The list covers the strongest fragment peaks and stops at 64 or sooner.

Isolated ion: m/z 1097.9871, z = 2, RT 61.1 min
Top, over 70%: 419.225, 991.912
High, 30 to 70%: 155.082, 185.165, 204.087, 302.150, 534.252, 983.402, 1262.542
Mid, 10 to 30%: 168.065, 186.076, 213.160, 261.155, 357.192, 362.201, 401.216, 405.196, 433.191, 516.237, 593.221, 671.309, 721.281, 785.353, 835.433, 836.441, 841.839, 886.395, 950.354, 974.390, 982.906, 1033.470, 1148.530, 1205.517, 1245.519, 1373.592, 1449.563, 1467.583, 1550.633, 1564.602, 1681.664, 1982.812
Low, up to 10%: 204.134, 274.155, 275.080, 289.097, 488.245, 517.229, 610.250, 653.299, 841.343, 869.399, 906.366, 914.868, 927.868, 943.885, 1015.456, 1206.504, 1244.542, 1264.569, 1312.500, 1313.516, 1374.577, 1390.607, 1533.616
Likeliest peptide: VIPGFMC(cam)QGGDFTNHN(deam)GTGGK
ID confidence: 0.99
Lower-ranked matches: -
Backbone bonds with an ion: 16 of 20; Neutral mass: 2193.960 Da; Order not fixed by the main ion series: V1-I2, P3-G4, G10-D11, G20-K21
Peak assignments: 204.13 [y2], 261.16 [y3], 362.20 [y4], 419.23 [y5], 534.25 [y6], 671.31 [y7], 785.35 [y8], 886.40 [y9], 1033.47 [y10], 1205.52 [y12], 1262.54 [y13], 1390.61 [y14], 1550.63 [y15], 1681.66 [y16], 841.34 [y16 2+], 914.87 [y17 2+], 1982.81 [y19], 991.91 [y19 2+], 213.16 [b2], 401.22 [y5-H2O], 516.24 [y6-H2O], 653.30 [y7-H2O], 1015.46 [y10-H2O], 1244.54 [y13-H2O], 1245.52 [y13-NH3], 1533.62 [y15-NH3], 906.37 [y17-NH3 2+], 982.91 [y19-H2O 2+], 983.40 [y19-NH3 2+], 185.17 [a2], 155.08 [PG internal], 289.10 [C(cam)Q internal], 302.15 [PGF internal], 433.19 [PGFM internal], 593.22 [PGFMC(cam) internal], 721.28 [PGFMC(cam)Q internal]

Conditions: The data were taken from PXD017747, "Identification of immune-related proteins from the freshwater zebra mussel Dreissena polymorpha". This sample is of Dreissena polymorpha origin. Proteolysis was carried out with trypsin. Measurements were performed with Q Exactive HF as the instrument.